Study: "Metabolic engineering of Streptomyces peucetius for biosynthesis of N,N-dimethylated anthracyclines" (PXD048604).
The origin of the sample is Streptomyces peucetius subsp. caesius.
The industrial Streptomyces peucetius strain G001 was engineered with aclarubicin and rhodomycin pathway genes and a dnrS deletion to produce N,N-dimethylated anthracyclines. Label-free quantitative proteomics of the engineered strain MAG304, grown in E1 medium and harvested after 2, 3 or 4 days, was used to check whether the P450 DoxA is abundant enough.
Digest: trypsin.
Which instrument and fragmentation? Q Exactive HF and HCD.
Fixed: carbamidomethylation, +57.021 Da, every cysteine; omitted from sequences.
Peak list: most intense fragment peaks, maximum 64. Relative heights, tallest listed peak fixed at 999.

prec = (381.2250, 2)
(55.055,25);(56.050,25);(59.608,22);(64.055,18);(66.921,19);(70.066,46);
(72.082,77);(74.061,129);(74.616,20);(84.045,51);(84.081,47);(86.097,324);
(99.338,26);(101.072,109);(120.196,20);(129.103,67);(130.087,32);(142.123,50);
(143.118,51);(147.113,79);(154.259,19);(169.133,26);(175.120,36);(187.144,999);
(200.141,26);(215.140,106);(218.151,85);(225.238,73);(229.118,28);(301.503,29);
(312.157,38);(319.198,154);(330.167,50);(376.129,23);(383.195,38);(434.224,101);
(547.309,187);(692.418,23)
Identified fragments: 147.11 (y1); 218.15 (y2); 319.20 (y3); 434.22 (y4); 547.31 (y5); 215.14 (b2); 129.10 (y1-H2O); 130.09 (y1-NH3); 200.14 (y2-H2O); 74.06 (a1); 187.14 (a2); 229.12 (internal LD); 312.16 (internal LDT-H2O); 330.17 (internal LDT); 84.08 (Imm-K-NH3); 86.10 (Imm-L/I)
First choice: TLLDTAK (prob. 99%)
Elemental formula: C33H60N8O12 | Error: +3.1 ppm | Matched intensity: 75% | Bonds covered: 5 of 6 | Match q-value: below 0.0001 | Source protein: Beta sliding clamp (dnaN, A0ABY6IBE1) | Protein positions: 198-204 | Precursor neutral mass: 760.435 Da | Order not shown by the fragments: T1-L2